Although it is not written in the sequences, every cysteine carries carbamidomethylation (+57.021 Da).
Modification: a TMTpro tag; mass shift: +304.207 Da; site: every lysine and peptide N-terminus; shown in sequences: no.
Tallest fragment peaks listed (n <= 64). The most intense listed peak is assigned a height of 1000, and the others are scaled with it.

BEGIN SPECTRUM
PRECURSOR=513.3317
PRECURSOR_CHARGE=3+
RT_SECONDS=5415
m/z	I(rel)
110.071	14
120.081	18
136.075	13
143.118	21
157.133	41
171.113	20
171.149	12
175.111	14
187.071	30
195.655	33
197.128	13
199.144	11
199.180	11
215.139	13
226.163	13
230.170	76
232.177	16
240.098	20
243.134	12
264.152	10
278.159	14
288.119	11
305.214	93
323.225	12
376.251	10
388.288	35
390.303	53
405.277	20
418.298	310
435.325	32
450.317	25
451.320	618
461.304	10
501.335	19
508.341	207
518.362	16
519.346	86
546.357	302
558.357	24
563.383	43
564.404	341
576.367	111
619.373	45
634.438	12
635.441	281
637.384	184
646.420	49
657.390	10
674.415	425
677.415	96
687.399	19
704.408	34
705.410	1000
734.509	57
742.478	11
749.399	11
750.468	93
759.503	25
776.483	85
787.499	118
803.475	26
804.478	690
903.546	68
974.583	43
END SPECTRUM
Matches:
1. LTGEVVALK | confident
PTMs: only the fixed ones | Calculated monoisotopic mass: 1536.9736 Da | Explained intensity: 66% | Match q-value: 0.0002 | Protein: Cyclin-dependent kinase 2 (Cdk2, P97377) | Location: 25-33 | Neutral mass: 1536.973 Da | Order taken from the database: none
Interpreted peaks: 705.410: b4; 804.478: b5; 451.320: y1; 564.404: y2; 418.298: b1; 635.441: y3; 576.367: b3; 677.415: a4; 305.214: tag ion; 519.346: b2; 776.483: a5; 903.546: b6; 734.509: y4; 390.303: a1; 974.583: b7; 187.071: int GE; 558.357: b3-H2O; 143.118: int VA-CO; 171.113: int VA; 501.335: b2-H2O; 687.399: b4-H2O; 226.163: y1++; 171.149: int VV-CO; 199.144: int VV; 288.119: int TGE

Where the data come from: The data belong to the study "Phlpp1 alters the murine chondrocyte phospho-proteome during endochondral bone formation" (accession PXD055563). organism=Mus musculus. Proteins were digested with trypsin. The peptides were measured on Orbitrap Fusion Lumos.